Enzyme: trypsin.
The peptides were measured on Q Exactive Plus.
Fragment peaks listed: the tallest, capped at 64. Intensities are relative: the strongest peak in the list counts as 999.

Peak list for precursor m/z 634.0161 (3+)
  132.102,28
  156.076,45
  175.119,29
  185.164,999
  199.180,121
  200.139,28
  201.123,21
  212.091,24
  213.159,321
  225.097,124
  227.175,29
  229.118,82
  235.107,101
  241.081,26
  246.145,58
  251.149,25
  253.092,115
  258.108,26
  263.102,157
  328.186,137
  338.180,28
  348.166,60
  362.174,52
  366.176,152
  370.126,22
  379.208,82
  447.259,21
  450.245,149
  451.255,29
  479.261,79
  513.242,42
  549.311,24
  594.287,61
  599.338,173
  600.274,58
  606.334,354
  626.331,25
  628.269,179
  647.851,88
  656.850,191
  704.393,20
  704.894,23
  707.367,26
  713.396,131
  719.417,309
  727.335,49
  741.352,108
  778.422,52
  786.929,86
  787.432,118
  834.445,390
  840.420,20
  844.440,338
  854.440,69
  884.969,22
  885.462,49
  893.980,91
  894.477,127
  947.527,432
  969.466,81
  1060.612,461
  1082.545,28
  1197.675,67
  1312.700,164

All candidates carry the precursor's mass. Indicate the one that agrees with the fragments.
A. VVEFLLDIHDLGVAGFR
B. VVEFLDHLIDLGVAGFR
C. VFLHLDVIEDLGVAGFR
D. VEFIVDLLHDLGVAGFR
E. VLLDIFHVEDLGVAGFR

It is B, VVEFLDHLIDLGVAGFR. Matched b and y ions by option: 13 for A, 18 for B, 8 for C, 13 for D and 10 for E.

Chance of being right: 0.98
Annotation:
175.119,y1
379.208,y3
450.245,y4
549.311,y5
606.334,y6
719.417,y7
834.445,y8
947.527,y9
1060.612,y10
1197.675,y11
599.338,y11^2
1312.700,y12
656.850,y12^2
713.396,y13^2
786.929,y14^2
328.186,b3
840.420,b7
647.851,b11^2
704.393,y13-18^2
778.422,y14-17^2
199.180,int(LI-28)
201.123,int(VE-28)
225.097,int(DH-28)
227.175,int(LI)
229.118,int(VE)
251.149,int(HL)
253.092,int(DH)
366.176,int(LDH)
479.261,int(LDHL)
513.242,int(FLDH)
704.894,y13-18^2 isotope
787.432,y14^2 isotope